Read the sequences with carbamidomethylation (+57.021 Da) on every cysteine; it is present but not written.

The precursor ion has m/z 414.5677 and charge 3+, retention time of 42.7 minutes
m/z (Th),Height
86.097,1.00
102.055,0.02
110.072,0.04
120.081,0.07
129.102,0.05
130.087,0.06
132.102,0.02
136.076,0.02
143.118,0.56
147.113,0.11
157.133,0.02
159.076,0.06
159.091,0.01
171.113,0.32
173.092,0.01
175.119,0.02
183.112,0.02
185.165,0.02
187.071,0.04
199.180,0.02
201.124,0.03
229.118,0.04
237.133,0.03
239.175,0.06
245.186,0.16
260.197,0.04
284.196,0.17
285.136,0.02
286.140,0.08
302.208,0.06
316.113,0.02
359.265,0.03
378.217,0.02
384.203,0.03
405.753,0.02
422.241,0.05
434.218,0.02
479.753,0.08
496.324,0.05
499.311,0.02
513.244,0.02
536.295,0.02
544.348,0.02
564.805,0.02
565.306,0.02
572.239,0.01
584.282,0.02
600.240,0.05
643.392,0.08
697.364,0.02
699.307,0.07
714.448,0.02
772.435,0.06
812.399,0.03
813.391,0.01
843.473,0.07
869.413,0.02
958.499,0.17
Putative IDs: {"LGIDAEFHVIK": "99%"}
Molecular formula: C58H92N14O16; Precursor mass error: -0.2 ppm; Share of listed intensity explained: 81%; Cleavages seen: 10 of 10; Protein: palmitoyl-protein hydrolase (PSYICH_LOCUS3256, A0A9P0CLJ5); Precursor neutral mass: 1240.681 Da; Order not fixed by the main ion series: none
Annotation:
86.097 immonium L/I
102.055 immonium E
110.072 immonium H
120.081 immonium F
129.102 y(1)-H2O
130.087 y(1)-NH3
143.118 a(2)
147.113 y(1)
159.076 int DA-CO
171.113 b(2)
187.071 int DA
201.124 int ID-CO
229.118 int ID
237.133 int HV
260.197 y(2)
284.196 b(3)
285.136 int FH
286.140 int GID
316.113 int DAE
359.265 y(3)
384.203 int FHV
422.241 y(7)²⁺
479.753 y(8)²⁺
496.324 y(4)
513.244 int EFHV
536.295 y(9)²⁺
564.805 y(10)²⁺
565.306 y(10)²⁺ isotope
643.392 y(5)
772.435 y(6)
843.473 y(7)
958.499 y(8)

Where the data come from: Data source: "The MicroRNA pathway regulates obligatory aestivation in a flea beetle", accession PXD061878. Sample: Psylliodes chrysocephalus. Sample details: material: whole body, adult females (pool of 4). Digestion enzyme: trypsin. Instrument = Q Exactive; fragmentation = HCD.